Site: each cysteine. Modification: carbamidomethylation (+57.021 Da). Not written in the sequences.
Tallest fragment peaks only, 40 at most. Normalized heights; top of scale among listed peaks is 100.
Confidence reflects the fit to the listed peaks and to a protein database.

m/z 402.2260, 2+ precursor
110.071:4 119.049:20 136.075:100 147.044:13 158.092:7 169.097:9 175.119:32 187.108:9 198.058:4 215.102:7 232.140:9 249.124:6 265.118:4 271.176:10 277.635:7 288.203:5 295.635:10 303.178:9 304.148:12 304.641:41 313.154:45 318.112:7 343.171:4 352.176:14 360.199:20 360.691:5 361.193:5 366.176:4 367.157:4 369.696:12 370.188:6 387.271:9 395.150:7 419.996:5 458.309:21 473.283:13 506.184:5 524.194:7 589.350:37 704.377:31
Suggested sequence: VDMAVLR
Estimated confidence: very strong, 99%
Molecular formula: C34H62N10O10S
Monoisotopic mass: 802.4371 Da
Precursor mass error: +0.4 ppm
Share of listed intensity explained: 30%
Backbone bonds with an ion: 6 of 6
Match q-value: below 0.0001
From protein: Probable restriction system protein Mrr (mrr, I6Y9K2)
Observed mass: 802.437 Da
Order taken from the database: none
Peak annotations:
110.071 4 n/a
119.049 20 n/a
136.075 100 n/a
147.044 13 n/a
158.092 7 y1-NH3
169.097 9 n/a
175.119 32 y1
187.108 9 a2
198.058 4 n/a
215.102 7 b2
232.140 9 n/a
249.124 6 n/a
265.118 4 n/a
271.176 10 y2-NH3
277.635 7 n/a
288.203 5 y2
295.635 10 n/a
303.178 9 n/a
304.148 12 n/a
304.641 41 n/a
313.154 45 n/a
318.112 7 int DMA
343.171 4 n/a
352.176 14 n/a
360.199 20 n/a
360.691 5 n/a
361.193 5 n/a
366.176 4 n/a
367.157 4 n/a
369.696 12 n/a
370.188 6 n/a
387.271 9 y3
395.150 7 n/a
419.996 5 n/a
458.309 21 y4
473.283 13 n/a
506.184 5 n/a
524.194 7 n/a
589.350 37 y5
704.377 31 y6

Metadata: Sample origin: Mycobacterium tuberculosis H37Rv. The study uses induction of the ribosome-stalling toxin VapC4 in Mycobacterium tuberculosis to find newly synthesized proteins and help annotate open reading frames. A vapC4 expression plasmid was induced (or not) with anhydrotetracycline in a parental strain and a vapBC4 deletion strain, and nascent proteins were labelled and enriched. The digestion used trypsin. Source instrument: Orbitrap Eclipse.